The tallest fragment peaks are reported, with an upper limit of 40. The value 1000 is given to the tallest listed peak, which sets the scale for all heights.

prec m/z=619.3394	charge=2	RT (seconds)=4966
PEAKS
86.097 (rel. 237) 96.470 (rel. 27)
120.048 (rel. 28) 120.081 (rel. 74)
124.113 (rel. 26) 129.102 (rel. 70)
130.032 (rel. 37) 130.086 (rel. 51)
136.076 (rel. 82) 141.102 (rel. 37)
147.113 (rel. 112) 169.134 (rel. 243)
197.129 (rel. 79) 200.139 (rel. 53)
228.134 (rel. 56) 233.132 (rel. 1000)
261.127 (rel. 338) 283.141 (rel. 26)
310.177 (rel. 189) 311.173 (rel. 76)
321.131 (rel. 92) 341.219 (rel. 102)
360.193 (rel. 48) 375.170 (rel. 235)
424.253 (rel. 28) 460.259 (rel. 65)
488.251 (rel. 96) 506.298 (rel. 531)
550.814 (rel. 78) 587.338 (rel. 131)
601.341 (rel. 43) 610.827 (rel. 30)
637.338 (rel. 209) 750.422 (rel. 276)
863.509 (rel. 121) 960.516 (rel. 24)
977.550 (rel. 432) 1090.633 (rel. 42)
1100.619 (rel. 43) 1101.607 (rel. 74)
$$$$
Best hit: M[+15.9949]INILMPVYK (firm, 99%)
Mods: oxidation on M1
Elemental formula: C57H96N12O14S2
Theoretical neutral mass: 1236.6610 Da
Matched intensity: 86%
Bonds covered: 8 of 9
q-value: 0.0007
Order not shown by the fragments: P7-V8
Ion assignments: L/I immonium = 86.097 | a1 = 120.048 | y1-H2O = 129.102 | y1-NH3 = 130.086 | Y immonium = 136.076 | y1 = 147.113 | b2-CH4SO = 197.129 | internal-IN-CO = 200.139 | internal-IN = 228.134 | a2 = 233.132 | b2 = 261.127 | y2 = 310.177 | b3-CH4SO = 311.173 | internal-INI = 341.219 | internal-PVY = 360.193 | b3 = 375.170 | b4-CH4SO = 424.253 | a4 = 460.259 | b4 = 488.251 | y4 = 506.298 | prec-CH4SO^2 = 587.338 | b5 = 601.341 | prec-NH3^2 = 610.827 | y5 = 637.338 | y6 = 750.422 | y7 = 863.509 | y8-NH3 = 960.516 | y8 = 977.550 | y9 = 1090.633

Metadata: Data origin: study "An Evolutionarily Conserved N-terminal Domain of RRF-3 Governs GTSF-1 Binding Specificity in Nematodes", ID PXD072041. The study covers Caenorhabditis briggsae and Pristionchus pacificus. Sample conditions: material: whole animals (gravid adults); genotype: wild type; treatment: IgG control (rabbit IgG); time: adult; extract: immunoprecipitation. Proteolytic enzyme: trypsin. Tandem mass spectra were obtained on Q Exactive Plus by means of HCD fragmentation.